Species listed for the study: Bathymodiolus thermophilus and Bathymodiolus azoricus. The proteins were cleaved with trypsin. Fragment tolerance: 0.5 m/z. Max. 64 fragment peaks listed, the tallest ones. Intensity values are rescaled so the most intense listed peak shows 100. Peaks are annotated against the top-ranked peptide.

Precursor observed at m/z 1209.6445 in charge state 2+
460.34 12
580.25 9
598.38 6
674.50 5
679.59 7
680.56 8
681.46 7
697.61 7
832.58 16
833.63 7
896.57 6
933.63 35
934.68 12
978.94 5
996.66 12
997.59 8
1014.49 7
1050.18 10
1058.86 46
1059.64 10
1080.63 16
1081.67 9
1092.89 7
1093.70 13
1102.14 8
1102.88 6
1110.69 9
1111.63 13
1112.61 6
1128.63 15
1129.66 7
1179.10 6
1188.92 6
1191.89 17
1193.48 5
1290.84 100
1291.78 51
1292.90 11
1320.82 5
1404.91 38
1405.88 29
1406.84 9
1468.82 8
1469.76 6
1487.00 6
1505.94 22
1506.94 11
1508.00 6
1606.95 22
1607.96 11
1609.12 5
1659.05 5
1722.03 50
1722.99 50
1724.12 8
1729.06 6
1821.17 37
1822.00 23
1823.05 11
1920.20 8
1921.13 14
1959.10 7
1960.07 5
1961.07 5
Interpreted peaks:
y4	460.34
y6	674.50
y8	832.58
y9	933.63
y10	1080.63
y12	1290.84
y13	1404.91
y14	1505.94
y15	1606.95
y16	1722.03
y17	1821.17
y18	1920.20
y20 2+	1058.86
y21 2+	1102.14
b6	598.38
b7	697.61
b10	1014.49
b11	1128.63
b19	1959.10
b7-H2O	679.59
b7-NH3	680.56
b9-NH3	896.57
b10-H2O	996.66
b11-H2O	1110.69
b11-NH3	1111.63
b13-H2O	1320.82
b14-NH3	1468.82
y8 isotope	833.63
y9 isotope	934.68
y10 isotope	1081.67
b11-NH3 isotope	1112.61
b11 isotope	1129.66
y12 isotope	1291.78
y13 isotope	1405.88
b14-NH3 isotope	1469.76
y14 isotope	1506.94
y15 isotope	1607.96
y16 isotope	1722.99
y17 isotope	1822.00
b19 isotope	1960.07
Assignment: NTSPVVVDTTNPLFTSATIVDVK
Est. probability: 99%
Could also be: none
PTMs: none; Matched intensity: 79%; Order not shown by the fragments: N1-T2, P4-V5, P12-L13, S16-A17, T18-I19, V20-K23